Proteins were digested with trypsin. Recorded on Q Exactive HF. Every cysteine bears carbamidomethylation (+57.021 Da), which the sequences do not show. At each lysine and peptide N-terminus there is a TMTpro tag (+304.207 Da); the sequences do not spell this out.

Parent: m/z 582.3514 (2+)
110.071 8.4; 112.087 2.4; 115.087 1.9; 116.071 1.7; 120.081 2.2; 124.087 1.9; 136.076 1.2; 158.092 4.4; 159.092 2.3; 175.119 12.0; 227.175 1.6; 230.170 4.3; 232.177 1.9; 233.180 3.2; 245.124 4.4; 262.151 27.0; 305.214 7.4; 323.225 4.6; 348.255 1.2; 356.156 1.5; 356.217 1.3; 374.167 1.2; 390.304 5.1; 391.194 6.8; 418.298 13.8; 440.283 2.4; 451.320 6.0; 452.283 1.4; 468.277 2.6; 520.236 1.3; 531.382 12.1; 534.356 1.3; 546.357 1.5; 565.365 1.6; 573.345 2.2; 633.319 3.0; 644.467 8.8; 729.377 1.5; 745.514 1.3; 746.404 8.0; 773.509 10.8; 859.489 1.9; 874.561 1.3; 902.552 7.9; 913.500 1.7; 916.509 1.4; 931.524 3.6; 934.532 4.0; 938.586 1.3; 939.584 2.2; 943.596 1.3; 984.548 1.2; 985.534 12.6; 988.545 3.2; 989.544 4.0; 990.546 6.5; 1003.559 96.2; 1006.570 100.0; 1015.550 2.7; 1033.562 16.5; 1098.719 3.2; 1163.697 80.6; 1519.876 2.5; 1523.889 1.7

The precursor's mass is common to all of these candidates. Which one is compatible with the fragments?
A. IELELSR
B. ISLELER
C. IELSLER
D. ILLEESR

Best fit: D

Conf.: strong
Also possible: LLLEESR [very weak]
Labelled peaks, assuming the first: [(175.119, "y1"), (262.151, "y2"), (391.194, "y3"), (520.236, "y4"), (633.319, "y5"), (746.404, "y6"), (418.298, "b1"), (531.382, "b2"), (644.467, "b3"), (773.509, "b4"), (902.552, "b5"), (158.092, "y1-NH3"), (245.124, "y2-NH3"), (374.167, "y3-NH3"), (729.377, "y6-NH3"), (390.304, "a1"), (745.514, "a4"), (874.561, "a5"), (573.345, "p-H2O++"), (1163.697, "p"), (356.217, "int(LLE)"), (112.087, "Imm-R-NH3"), (305.214, "whole tag")]